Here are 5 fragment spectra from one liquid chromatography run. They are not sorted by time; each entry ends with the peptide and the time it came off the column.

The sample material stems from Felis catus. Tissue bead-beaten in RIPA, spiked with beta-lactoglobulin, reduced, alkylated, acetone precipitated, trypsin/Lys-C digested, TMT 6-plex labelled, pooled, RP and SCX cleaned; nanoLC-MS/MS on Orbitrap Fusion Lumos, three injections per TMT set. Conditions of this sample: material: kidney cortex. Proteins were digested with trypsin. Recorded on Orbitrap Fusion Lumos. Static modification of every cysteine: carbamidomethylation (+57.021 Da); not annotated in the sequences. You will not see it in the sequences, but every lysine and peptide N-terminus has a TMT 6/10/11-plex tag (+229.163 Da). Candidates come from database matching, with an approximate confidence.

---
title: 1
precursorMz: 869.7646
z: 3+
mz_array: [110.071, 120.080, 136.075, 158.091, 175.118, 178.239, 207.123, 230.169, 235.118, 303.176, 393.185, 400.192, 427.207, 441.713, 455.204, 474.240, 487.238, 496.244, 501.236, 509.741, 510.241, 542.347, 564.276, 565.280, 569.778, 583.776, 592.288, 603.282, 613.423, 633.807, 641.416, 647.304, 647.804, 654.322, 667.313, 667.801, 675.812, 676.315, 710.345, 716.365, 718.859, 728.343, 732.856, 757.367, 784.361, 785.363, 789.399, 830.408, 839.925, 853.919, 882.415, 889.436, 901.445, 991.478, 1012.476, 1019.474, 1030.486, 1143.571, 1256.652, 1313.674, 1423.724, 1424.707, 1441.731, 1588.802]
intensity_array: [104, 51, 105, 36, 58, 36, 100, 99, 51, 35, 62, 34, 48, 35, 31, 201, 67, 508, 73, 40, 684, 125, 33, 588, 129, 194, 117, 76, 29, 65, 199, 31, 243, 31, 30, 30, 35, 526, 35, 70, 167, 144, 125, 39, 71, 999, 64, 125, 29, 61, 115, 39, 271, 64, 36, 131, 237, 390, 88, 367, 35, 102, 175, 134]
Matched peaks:
ion	m/z
imm. H	110.071
imm. F	120.080
imm. Y	136.075
y(1)-NH3	158.091
y(1)	175.118
int(PH-CO)	207.123
intact tag	230.169
int(PH)	235.118
y(3)	303.176
y(4)-NH3	400.192
int(YGPH)	455.204
y(5)	474.240
b(7)-H2O^2	501.236
b(7)^2	510.241
b(3)	565.280
b(8)^2	583.776
y(6)	603.282
b(9)^2	647.804
b(10)-H2O^2	667.313
b(10)-NH3^2	667.801
b(10)^2	676.315
y(7)	716.365
b(4)	728.343
b(11)^2	732.856
a(5)	757.367
b(5)	785.363
b(12)^2	789.399
y(8)	830.408
b(13)^2	853.919
b(6)	882.415
b(14)^2	889.436
y(9)	901.445
a(7)	991.478
y(10)-H2O	1012.476
b(7)	1019.474
y(10)	1030.486
y(11)	1143.571
y(12)	1256.652
y(13)	1313.674
y(14)-H2O	1423.724
y(14)-NH3	1424.707
y(14)	1441.731
y(15)	1588.802
Shortlist:
* GYDYGPHFQGILEANLEGNAGR	99%
Elution time: 123.5 minutes

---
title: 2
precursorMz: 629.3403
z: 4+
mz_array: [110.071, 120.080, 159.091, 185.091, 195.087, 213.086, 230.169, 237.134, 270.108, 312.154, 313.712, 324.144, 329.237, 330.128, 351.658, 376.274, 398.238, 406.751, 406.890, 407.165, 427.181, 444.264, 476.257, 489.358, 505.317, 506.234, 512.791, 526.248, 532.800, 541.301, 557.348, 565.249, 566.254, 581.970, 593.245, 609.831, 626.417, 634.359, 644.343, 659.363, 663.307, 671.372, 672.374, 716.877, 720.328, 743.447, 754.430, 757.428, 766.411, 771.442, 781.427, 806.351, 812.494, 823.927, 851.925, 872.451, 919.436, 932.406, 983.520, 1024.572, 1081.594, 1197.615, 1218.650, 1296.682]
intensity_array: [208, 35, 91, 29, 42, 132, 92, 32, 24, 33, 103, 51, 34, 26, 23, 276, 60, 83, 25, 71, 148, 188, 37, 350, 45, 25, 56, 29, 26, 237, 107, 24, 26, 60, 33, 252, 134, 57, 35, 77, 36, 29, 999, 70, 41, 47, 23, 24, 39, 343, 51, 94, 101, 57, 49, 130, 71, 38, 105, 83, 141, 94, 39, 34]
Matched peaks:
ion	m/z
imm. H	110.071
imm. W	159.091
int(PD-CO)	185.091
int(HG)	195.087
int(PD)	213.086
intact tag	230.169
int(VH)	237.134
int(GPD)	270.108
int(DVP)	312.154
y(3)^2	313.712
int(WH)	324.144
b(1)	329.237
int(DVD)	330.128
y(1)	376.274
y(4)-NH3^2	398.238
y(4)^2	406.751
y(8)^3	406.890
int(HGPD)	407.165
int(DVPD)	427.181
b(2)	444.264
y(2)	489.358
y(6)^2	512.791
int(PDVDV)	526.248
y(7)^2	541.301
b(3)	557.348
y(13)^3	581.970
y(8)^2	609.831
y(3)	626.417
y(9)^2	659.363
int(PDVDVH)	663.307
b(4)	672.374
y(10)^2	716.877
a(5)	743.447
y(11)^2	766.411
b(5)	771.442
y(4)	812.494
y(12)^2	823.927
b(14)^2	851.925
y(13)^2	872.451
b(7)	983.520
y(6)	1024.572
y(7)	1081.594
b(9)	1197.615
y(8)	1218.650
b(10)	1296.682
Shortlist:
* VDIDVPDVDVHGPDWHLK	99%
Elution time: 126.8 minutes

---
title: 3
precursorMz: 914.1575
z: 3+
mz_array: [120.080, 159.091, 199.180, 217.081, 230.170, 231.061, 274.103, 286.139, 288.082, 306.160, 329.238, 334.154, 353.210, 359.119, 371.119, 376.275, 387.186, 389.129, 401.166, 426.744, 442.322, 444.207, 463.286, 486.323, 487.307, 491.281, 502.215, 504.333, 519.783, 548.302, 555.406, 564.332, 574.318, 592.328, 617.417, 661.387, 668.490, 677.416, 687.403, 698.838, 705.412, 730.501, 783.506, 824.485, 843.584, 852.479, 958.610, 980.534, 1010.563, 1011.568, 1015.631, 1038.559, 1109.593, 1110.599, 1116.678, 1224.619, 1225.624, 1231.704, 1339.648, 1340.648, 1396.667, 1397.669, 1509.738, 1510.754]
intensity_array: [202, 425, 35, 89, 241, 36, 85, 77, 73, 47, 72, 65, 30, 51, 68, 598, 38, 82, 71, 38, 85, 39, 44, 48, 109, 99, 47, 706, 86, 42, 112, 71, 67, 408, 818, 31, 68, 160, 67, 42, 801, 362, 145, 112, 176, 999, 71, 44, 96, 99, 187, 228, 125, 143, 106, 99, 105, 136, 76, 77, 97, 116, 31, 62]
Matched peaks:
ion	m/z
imm. F	120.080
imm. W	159.091
int(DT)	217.081
intact tag	230.170
int(DD)	231.061
int(DTG)	274.103
int(DGL)	286.139
int(DDG)	288.082
int(FW-CO)	306.160
int(FW)	334.154
int(ADDG)	359.119
y(1)	376.275
int(GLDT)	387.186
int(DTGD)	389.129
int(DDGL)	401.166
a(3)	463.286
y(2)-H2O	486.323
y(2)-NH3	487.307
b(3)	491.281
y(2)	504.333
a(4)	564.332
b(4)-H2O	574.318
b(4)	592.328
y(3)	617.417
a(5)	677.416
b(5)-H2O	687.403
b(5)	705.412
y(4)	730.501
a(6)	824.485
y(5)	843.584
b(6)	852.479
y(6)	958.610
a(7)	1010.563
a(7) M+1	1011.568
y(7)	1015.631
b(7)	1038.559
b(8)	1109.593
b(8) M+1	1110.599
y(8)	1116.678
b(9)	1224.619
b(9) M+1	1225.624
y(9)	1231.704
b(10)	1339.648
b(10) M+1	1340.648
b(11)	1396.667
b(11) M+1	1397.669
Shortlist:
* GGFTIFWADDGLDTGDLLLQK	99%
Elution time: 163.2 minutes

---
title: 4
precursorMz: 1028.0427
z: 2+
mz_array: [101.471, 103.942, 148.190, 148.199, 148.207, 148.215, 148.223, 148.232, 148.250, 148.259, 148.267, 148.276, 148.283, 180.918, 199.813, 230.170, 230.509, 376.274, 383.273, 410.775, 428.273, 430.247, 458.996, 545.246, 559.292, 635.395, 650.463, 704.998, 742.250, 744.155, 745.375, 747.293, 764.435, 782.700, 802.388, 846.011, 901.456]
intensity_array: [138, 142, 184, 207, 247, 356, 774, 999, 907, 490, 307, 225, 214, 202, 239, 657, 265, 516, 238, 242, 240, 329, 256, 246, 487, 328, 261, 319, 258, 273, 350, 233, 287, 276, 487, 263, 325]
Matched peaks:
ion	m/z
intact tag	230.170
y(1)	376.274
b(2)	430.247
b(3)	559.292
y(4)	635.395
b(4)	745.375
y(5)	764.435
b(5)	802.388
b(6)	901.456
Shortlist:
* AEEWGVQYVETSAK	99%
Elution time: 115.2 minutes

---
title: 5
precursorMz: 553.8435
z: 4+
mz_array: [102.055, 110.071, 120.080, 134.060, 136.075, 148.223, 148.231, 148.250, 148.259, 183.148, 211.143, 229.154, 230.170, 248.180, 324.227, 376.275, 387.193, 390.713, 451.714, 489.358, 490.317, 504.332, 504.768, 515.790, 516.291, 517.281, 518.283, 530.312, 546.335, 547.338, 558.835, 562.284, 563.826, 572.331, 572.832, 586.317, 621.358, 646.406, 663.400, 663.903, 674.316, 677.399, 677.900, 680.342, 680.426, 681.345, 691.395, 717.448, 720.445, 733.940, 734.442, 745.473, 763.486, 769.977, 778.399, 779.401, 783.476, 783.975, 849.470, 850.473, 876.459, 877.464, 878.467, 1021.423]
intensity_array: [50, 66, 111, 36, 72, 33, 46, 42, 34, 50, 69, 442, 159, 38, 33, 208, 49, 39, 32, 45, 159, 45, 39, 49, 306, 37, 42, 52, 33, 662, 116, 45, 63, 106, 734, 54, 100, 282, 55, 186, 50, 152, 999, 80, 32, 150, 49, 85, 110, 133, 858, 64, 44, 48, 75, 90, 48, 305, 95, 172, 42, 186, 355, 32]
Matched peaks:
ion	m/z
imm. E	102.055
int(IP-CO)	183.148
int(IP)	211.143
intact tag	230.170
int(IPL)	324.227
y(1)	376.275
y(2)	490.317
b(5)^2	516.291
y(3)-NH3	530.312
y(3)	547.338
b(6)-H2O^2	563.826
b(6)^2	572.832
b(7)^2	621.358
y(4)	646.406
b(4)	674.316
b(8)^2	677.900
b(9)^2	734.442
y(5)	745.473
b(10)^2	783.975
Shortlist:
* AEEDKIPLLVVGNK	99%
Elution time: 121.4 minutes